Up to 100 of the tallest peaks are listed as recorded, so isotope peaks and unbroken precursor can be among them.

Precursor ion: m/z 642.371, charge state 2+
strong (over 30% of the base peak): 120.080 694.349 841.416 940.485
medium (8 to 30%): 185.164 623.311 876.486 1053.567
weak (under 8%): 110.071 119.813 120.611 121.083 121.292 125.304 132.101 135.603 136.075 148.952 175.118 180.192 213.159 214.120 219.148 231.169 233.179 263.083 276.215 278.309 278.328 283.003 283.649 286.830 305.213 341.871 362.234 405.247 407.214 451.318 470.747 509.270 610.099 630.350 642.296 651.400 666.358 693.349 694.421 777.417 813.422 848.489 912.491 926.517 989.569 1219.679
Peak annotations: 231.169 y2, 362.234 b1, 509.270 b2, 623.311 b4, 694.349 b5, 841.416 b6, 940.485 b7, 1053.567 b8, 213.159 y2-H2O, 630.350 b5-CH4SO, 777.417 b6-CH4SO, 876.486 b7-CH4SO, 989.569 b8-CH4SO, 666.358 a5, 813.422 a6, 912.491 a7, 120.080 immonium F, 305.213 cleaved tag, 121.083 immonium F 13C
Sequences that fit:
1. (tmtpro)-GM(ox)GGAFVLVL | 99%
Modifications: a TMTpro tag on the N-terminus and oxidation on M2 | Chemical formula: C53[13C]7H99N11[15N]2O15S | Calculated mass: 1282.7280 Da | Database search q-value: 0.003 | Specificity: one end was not made by the enzyme

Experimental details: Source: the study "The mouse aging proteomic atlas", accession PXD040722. The sample derives from Mus musculus. Recorded for this sample: strain: C57BL/6J; genotype: wild type; mixed in run: ages 6, 15, 24 and 30 months. Enzyme: trypsin. Measurements were performed with Orbitrap Fusion Lumos as the instrument.